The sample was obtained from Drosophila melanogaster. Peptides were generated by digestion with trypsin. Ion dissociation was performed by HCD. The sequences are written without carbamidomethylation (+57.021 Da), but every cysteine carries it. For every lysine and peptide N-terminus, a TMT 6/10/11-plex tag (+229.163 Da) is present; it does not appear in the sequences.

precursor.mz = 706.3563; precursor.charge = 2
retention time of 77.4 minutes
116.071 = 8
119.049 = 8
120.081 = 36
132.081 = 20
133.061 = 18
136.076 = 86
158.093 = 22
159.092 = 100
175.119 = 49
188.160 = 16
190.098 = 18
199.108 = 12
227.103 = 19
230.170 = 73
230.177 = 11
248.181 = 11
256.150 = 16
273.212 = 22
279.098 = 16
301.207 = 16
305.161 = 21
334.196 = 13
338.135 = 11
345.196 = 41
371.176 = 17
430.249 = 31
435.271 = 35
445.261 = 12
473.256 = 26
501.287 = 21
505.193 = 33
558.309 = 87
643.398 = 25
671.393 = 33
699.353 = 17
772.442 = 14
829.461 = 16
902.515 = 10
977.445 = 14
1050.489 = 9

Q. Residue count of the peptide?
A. 9 residues in total.

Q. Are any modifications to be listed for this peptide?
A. No, none to report.

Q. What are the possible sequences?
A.
  DQPEYDIFR, probability 0.99

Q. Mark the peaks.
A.
  175.119 y1
  435.271 y3
  345.196 b1
  473.256 b2
  699.353 b4
  977.445 b6
  158.093 y1-NH3
  305.161 y2-NH3
  1050.489 y8-NH3
  445.261 a2
  505.193 internal-PEYD
  120.081 immonium F
  136.076 immonium Y
  230.170 tag ion

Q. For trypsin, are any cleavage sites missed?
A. None were missed.

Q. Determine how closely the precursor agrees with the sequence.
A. Calculated m/z: 706.3564; error: -0.1 ppm.

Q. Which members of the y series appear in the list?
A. y1 and y3.

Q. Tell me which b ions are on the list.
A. b1, b2, b4 and b6.